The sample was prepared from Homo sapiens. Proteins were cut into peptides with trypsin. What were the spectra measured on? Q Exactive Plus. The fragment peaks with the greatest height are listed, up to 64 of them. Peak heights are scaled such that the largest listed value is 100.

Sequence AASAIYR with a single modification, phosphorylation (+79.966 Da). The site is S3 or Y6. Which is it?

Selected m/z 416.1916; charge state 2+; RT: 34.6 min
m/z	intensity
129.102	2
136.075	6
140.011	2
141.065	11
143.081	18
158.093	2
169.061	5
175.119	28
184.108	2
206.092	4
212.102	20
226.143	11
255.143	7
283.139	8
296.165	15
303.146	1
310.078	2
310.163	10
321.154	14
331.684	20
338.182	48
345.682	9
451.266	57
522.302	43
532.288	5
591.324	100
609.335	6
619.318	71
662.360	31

Judged by y2 at 338.182, y3 at 451.266 and y4 at 522.302, the fit is to S3 and not to Y6. The modification is located at S3, i.e. AAS(+79.97)AIYR.

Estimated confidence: almost certain, 99%
Labelled peaks:
mz,ion
591.324,y5-H3PO4
451.266,y3
338.182,y2
522.302,y4
662.360,y6-H3PO4
175.119,y1
212.102,b3-H3PO4
331.684,y6-H3PO4++
143.081,b2
296.165,y5-H3PO4++
321.154,y2-NH3
283.139,b4-H3PO4
136.075,imm Y
158.093,y1-NH3
310.078,b3